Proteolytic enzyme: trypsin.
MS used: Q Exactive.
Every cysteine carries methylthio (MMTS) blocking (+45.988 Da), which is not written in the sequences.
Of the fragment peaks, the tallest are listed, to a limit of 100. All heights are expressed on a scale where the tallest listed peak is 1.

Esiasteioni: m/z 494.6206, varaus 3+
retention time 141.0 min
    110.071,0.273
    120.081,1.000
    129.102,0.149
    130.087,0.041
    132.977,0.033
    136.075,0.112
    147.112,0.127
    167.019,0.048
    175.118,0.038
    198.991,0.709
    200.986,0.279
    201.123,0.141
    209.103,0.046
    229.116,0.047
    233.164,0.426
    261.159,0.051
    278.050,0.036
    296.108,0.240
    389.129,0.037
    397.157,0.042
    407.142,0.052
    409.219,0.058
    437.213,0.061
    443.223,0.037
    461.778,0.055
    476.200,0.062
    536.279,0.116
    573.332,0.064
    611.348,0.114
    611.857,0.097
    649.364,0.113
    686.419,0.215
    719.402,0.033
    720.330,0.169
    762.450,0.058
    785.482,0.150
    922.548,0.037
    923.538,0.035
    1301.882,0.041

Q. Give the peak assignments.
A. 120.081 immonium F; 233.164 a2; 110.071 immonium H; 686.419 y6; 785.482 y7; 129.102 y1-H2O; 201.123 internal ID-CO; 147.112 y1; 611.348 y11 2+; 573.332 y5; 437.213 internal DLAH; 461.778 y8 2+; 261.159 b2; 229.116 internal ID; 209.103 internal AH; 130.087 y1-NH3; 443.223 y4-NH3; 922.548 y8

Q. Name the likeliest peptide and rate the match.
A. FIDLAHVLLQQGK (almost certain)

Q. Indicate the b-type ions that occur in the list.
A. b2.

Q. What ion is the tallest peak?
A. Identity of m/z 120.081: immonium F - the immonium ion of phenylalanine.

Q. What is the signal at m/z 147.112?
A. For m/z 147.112, the assignment is y1: the last residue (K), charge 1+.

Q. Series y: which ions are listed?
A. y1, y5, y6, y7, y8 and y11.